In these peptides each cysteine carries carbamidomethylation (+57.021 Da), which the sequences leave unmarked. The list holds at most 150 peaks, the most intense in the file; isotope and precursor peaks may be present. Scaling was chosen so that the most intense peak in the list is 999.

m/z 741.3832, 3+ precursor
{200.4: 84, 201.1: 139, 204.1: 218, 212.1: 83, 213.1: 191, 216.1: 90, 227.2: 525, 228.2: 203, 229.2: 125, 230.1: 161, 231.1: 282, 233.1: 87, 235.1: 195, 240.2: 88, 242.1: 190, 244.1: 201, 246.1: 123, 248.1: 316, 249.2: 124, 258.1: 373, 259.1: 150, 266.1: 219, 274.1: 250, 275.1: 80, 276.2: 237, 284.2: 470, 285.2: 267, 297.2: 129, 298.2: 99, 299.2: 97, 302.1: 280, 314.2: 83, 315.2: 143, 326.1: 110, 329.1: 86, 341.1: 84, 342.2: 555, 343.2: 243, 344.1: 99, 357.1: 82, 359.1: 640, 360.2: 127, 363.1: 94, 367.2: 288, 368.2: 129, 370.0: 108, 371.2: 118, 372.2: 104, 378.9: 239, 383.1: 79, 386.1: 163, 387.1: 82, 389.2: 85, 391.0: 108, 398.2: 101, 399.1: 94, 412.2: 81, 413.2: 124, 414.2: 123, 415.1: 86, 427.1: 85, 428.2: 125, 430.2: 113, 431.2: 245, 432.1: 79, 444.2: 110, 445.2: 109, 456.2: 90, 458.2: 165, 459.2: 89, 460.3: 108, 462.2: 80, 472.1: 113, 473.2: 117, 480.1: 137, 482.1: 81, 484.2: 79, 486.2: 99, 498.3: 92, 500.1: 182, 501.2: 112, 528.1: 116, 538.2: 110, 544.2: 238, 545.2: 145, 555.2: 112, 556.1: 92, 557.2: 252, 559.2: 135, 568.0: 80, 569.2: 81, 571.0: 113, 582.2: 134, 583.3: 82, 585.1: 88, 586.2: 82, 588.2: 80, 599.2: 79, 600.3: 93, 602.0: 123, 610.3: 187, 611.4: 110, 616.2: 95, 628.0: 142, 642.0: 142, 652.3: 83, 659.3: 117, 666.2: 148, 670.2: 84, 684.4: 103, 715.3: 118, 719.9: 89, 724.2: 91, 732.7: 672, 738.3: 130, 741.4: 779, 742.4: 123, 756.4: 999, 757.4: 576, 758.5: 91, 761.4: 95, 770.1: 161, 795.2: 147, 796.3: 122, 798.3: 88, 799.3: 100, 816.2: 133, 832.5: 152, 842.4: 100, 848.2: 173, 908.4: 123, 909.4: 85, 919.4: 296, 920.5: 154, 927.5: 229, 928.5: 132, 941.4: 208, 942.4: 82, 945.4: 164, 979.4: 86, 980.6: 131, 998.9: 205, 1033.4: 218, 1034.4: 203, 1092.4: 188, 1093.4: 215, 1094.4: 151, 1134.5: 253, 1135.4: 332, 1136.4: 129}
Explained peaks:
ion	m/z
y(2)+	284.2
y(3)+	431.2
y(4)+	544.2
y(5)+	659.3
y(6)+	756.4
y(7)+	919.4
y(9)+	1134.5
y(9)++	568.0
y(13)++	770.1
b(2)+	227.2
b(3)+	342.2
b(6)+	684.4
b(8)+	842.4
b(12)++	652.3
y(2)-H2O+	266.1
b(9)-H2O++	462.2
a(3)+	314.2
b(9)+ or y(16)++	941.4
y(3)+ M+1	432.1
y(6)+ M+1	757.4
y(7)+ M+1	920.5
What it could be:
1) LLDWGVTGVFTNYPDLFHK: 99%
Modifications: none | Molecular formula: C107H152N24O28 | Monoisotopic mass: 2221.1208 Da | Error: +3.1 ppm | Cleavages seen: 11 of 18 | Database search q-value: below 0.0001 | Protein: Glycerophosphodiester phosphodiesterase (glpQ, P37965) | Protein positions: 270-288 | Taxon: Bacillus subtilis | Precursor neutral mass: 2221.128 Da

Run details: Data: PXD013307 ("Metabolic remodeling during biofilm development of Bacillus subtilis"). Biological source: Bacillus subtilis subsp. subtilis NCIB 3610 = ATCC 6051 = DSM 10. Conditions of this sample: strain: NCIB 3610; material: pellicle biofilm cells; time: 28 h. Digest: trypsin. Fragmentation mode: HCD. Low-resolution MS/MS; allow 0.5 m/z on fragment masses.